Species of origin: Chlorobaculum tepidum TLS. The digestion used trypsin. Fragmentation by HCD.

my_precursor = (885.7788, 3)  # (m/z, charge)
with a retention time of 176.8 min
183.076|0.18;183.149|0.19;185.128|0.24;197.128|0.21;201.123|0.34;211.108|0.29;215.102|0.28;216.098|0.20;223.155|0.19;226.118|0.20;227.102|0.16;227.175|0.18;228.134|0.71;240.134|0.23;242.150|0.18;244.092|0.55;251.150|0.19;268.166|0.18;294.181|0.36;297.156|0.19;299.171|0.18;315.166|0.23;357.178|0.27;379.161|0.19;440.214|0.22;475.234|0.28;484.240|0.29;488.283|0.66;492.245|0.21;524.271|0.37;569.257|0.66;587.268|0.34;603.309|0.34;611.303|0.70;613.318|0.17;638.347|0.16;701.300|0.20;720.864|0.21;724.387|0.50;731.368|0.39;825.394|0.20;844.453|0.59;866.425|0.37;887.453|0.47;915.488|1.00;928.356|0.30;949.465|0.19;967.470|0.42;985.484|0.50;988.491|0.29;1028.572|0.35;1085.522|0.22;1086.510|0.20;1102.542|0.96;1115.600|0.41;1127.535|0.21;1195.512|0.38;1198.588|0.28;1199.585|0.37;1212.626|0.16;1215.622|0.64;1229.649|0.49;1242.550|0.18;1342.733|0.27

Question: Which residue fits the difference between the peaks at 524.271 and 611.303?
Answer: The interval measures 87.032 and matches serine (S), residue mass 87.032.

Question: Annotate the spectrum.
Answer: {"294.181": "y_2", "524.271": "y_4", "611.303": "y_5", "724.387": "y_6", "887.453": "y_7", "988.491": "y_8", "1102.542": "y_9", "1215.622": "y_10", "587.268": "b_5", "985.484": "b_9", "1199.585": "b_11", "720.864": "b_13++", "1085.522": "y_9-NH3", "183.076": "b_2-H2O", "440.214": "b_4-H2O", "569.257": "b_5-H2O", "866.425": "b_8-H2O", "967.470": "b_9-H2O", "484.240": "b_9-H2O++", "201.123": "SL internal", "215.102": "VD internal", "216.098": "NT internal", "227.102": "EP internal", "227.175": "LL internal", "228.134": "LN internal", "242.150": "QL internal", "244.092": "DQ internal", "357.178": "DQL internal", "379.161": "NTY internal", "492.245": "LNTY internal", "613.318": "PSLTVD internal"}

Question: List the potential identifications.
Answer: EAEKEPSLTVDQLLNTYLSTEFK (very likely)

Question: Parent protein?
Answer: Trigger factor (tig, Q8KB57), residues 371 to 393.

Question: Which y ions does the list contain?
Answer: y2, y4, y5, y6, y7, y8, y9 and y10.